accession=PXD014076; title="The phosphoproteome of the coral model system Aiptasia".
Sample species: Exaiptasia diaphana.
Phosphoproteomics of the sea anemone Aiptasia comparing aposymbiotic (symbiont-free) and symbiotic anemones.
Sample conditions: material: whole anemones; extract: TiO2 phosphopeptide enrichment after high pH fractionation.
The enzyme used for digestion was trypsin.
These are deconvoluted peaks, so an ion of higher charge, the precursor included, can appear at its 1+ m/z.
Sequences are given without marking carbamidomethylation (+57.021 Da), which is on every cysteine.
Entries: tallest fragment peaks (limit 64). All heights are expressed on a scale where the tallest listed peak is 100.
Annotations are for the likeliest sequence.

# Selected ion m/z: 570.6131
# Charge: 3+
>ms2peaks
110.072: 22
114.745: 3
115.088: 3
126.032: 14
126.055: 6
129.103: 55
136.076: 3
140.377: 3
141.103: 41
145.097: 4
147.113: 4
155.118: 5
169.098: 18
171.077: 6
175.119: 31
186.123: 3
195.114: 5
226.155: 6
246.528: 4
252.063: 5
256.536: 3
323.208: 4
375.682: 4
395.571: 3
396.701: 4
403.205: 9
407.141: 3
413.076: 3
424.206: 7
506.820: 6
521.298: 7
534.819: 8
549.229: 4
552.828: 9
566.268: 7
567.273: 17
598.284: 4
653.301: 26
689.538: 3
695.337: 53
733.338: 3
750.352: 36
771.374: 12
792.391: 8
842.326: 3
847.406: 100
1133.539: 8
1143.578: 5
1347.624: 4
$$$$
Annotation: 175.119 y1 +R; 403.205 y4 +GGN; 566.268 y5 +Y; 653.301 y6 +S; 750.352 y7 +P; 375.682 y7(2+); 847.406 y8 +P; 424.206 y8(2+); 1347.624 y12; 771.374 y14(2+) +PP; 169.098 b2 +AP; 141.103 a2; 195.114 internal-PP; 226.155 internal-PK; 323.208 internal-PPK; 598.284 internal-PKQED; 695.337 internal-PPKQED; 136.076 imm Y
Top hit: APPPKQEDPPSYGGNR
Confidence: 99%
PTMs: none; Precursor error: +0.3 ppm; Bond coverage: 8 of 15; Measured neutral mass: 1708.817 Da; Order taken from the database: A1-P2, K5-D8, G13-N15